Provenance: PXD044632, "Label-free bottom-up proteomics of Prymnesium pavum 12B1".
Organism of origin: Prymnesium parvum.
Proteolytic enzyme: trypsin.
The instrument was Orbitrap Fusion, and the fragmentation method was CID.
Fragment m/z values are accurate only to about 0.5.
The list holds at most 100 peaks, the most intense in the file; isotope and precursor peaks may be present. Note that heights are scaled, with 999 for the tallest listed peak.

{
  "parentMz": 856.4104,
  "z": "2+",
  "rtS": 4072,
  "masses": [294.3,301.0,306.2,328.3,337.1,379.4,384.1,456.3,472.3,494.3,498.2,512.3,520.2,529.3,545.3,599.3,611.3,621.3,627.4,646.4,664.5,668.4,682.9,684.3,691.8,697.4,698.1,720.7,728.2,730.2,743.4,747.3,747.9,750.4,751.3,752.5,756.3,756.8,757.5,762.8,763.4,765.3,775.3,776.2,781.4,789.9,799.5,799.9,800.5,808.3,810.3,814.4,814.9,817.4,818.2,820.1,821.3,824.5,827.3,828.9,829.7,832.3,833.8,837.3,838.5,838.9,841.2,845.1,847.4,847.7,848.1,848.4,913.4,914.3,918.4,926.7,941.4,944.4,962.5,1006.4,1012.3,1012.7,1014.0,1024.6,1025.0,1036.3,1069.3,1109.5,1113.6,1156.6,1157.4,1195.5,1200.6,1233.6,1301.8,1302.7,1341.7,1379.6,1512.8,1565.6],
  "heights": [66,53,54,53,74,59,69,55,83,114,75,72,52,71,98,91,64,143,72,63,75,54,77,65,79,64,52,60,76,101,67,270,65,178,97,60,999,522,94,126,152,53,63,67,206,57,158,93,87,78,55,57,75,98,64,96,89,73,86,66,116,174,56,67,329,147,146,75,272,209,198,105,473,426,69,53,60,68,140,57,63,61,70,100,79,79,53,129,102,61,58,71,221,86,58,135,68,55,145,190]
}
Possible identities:
1. LSPLTSTVYEC(cam)QGEK [0.99]
Elemental formula: C73H118N18O27S
Calculated monoisotopic mass: 1710.8135 Da
Error: -4.2 ppm
Matched intensity: 34%
Protein's organism: Prymnesium parvum
Residues the ladder does not order: P3-T5, T7-V8, C11-Q12, G13-E14
Assigned peaks: [(756.3, "y13++"), (913.4, "y7+"), (847.4, "precursor-H2O++"), (747.3, "y13-H2O++"), (1200.6, "y10+"), (781.4, "b8-H2O+"), (1565.6, "b14+"), (750.4, "y6+"), (799.5, "b8+"), (621.3, "y5+"), (962.5, "b9+"), (494.3, "b5-H2O+"), (1113.6, "y9+"), (751.3, "y6+ M+1"), (799.9, "y14++"), (599.3, "b6+"), (1233.6, "b11-H2O+"), (512.3, "b5+"), (1379.6, "b12+")]